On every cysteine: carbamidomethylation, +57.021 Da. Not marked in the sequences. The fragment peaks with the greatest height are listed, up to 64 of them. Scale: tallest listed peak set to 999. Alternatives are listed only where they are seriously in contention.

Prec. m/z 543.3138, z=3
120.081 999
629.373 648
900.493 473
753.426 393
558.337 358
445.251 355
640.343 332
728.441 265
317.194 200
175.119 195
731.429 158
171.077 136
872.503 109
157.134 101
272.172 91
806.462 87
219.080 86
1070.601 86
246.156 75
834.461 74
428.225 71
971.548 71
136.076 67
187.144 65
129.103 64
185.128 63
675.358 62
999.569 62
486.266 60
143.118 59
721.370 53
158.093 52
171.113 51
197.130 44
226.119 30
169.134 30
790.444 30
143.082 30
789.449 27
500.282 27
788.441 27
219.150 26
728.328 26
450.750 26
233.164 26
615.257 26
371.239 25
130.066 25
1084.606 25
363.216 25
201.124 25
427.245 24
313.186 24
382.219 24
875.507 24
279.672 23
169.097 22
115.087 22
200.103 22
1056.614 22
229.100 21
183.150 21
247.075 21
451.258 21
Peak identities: {"115.087": "internal AA-CO", "120.081": "imm. F", "143.082": "internal AA", "143.118": "internal VA-CO", "157.134": "internal AL-CO", "158.093": "y1-NH3", "171.113": "internal VA", "175.119": "y1", "185.128": "internal AL", "187.144": "a2", "197.130": "b2-H2O", "200.103": "internal QA", "246.156": "y2", "279.672": "y5^2", "313.186": "internal ALQ", "317.194": "y3", "371.239": "b3", "427.245": "y4-H2O", "428.225": "y4-NH3", "445.251": "y4", "450.750": "b8^2", "500.282": "b9^2", "558.337": "y5", "629.373": "y6", "640.343": "b6", "728.441": "y7", "753.426": "b7", "872.503": "a8", "875.507": "y8", "900.493": "b8", "999.569": "b9", "1070.601": "b10"}
Possible identities:
1) TIRPGDLFVALQAAR, secure, 99%
Modified residues: none
Elemental formula: C73H122N22O20
Precursor mass error: -0.6 ppm
Matched intensity: 78%
Bond coverage: 10 of 14
From protein: UDP-N-acetylmuramoyl-tripeptide--D-alanyl-D-alanine ligase (murF, A1AZK5)
Organism: Paracoccus denitrificans
Order not fixed by the main ion series: T1-R3, P4-D6

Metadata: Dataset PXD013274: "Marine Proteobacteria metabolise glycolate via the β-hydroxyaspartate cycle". The sample material stems from Paracoccus denitrificans PD1222. The sample: strain: PD1222; material: cells; time: mid-exponential phase; extract: SDS lysate, tryptic peptides (SP3). The peptides come from proteins digested with trypsin. Measured on Q Exactive.